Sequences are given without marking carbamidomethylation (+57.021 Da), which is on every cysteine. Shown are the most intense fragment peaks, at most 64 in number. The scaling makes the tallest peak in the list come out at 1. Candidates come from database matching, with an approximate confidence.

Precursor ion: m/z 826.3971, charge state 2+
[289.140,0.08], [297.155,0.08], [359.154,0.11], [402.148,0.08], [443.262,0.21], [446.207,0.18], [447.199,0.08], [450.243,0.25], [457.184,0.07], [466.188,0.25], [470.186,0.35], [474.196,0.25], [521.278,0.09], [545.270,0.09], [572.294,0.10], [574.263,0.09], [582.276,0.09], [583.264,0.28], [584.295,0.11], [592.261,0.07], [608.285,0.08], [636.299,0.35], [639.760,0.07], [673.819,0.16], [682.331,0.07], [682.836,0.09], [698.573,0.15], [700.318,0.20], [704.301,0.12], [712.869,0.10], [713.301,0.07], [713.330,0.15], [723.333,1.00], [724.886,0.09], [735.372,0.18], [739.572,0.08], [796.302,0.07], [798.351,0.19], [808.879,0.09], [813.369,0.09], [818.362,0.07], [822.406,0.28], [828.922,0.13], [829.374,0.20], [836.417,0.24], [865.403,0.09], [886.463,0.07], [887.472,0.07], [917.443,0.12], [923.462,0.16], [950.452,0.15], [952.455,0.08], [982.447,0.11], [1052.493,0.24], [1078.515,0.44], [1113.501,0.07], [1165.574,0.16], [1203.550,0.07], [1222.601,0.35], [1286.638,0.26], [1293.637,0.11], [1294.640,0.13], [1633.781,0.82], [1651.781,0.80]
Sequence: QTEAGLESTVDAFQR [very high, 99%]
PTMs: none; Chemical formula: C69H110N20O27; Monoisotopic mass: 1650.7849 Da; Mass error: -3.2 ppm; Explained intensity: 35%; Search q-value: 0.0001; Source protein: Rhophilin-2 (RHPN2, A4FUC9); Residues: 237-251; Stretches of unproven order: Q1-E3, F13-R15
Fragment ions:
[289.140,0.08] [?], [297.155,0.08] [?], [359.154,0.11] [b3], [402.148,0.08] [?], [443.262,0.21] [?], [446.207,0.18] [?], [447.199,0.08] [?], [450.243,0.25] [y3], [457.184,0.07] [?], [466.188,0.25] [?], [470.186,0.35] [b5-NH3], [474.196,0.25] [?], [521.278,0.09] [y4], [545.270,0.09] [?], [572.294,0.10] [?], [574.263,0.09] [?], [582.276,0.09] [?], [583.264,0.28] [b6-NH3], [584.295,0.11] [?], [592.261,0.07] [?], [608.285,0.08] [?], [636.299,0.35] [y5], [639.760,0.07] [?], [673.819,0.16] [?], [682.331,0.07] [?], [682.836,0.09] [?], [698.573,0.15] [?], [700.318,0.20] [?], [704.301,0.12] [?], [712.869,0.10] [?], [713.301,0.07] [?], [713.330,0.15] [?], [723.333,1.00] [?], [724.886,0.09] [?], [735.372,0.18] [y6], [739.572,0.08] [?], [796.302,0.07] [?], [798.351,0.19] [b8-H2O], [808.879,0.09] [?], [813.369,0.09] [?], [818.362,0.07] [?], [822.406,0.28] [?], [828.922,0.13] [?], [829.374,0.20] [?], [836.417,0.24] [y7], [865.403,0.09] [?], [886.463,0.07] [?], [887.472,0.07] [?], [917.443,0.12] [?], [923.462,0.16] [y8], [950.452,0.15] [?], [952.455,0.08] [?], [982.447,0.11] [?], [1052.493,0.24] [y9], [1078.515,0.44] [?], [1113.501,0.07] [b11-H2O], [1165.574,0.16] [y10], [1203.550,0.07] [?], [1222.601,0.35] [y11], [1286.638,0.26] [?], [1293.637,0.11] [y12], [1294.640,0.13] [y12 isotope], [1633.781,0.82] [?], [1651.781,0.80] [p]
Further peaks fit a co-eluting peptide: ASEWVQQVSGLM(+15.99)DGK (2+, m/z 825.89): b4 at 474.196, y7 at 723.333, b7 at 829.374, y9 at 950.452, y10 at 1078.515

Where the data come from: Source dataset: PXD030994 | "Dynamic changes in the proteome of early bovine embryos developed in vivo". Organism(s): Bos taurus. Sample conditions: strain: Holstein (donor dams); material: pooled embryos; setting: developed in vivo; time: blastocyst. The digestion used trypsin. The measurements were made on timsTOF Pro.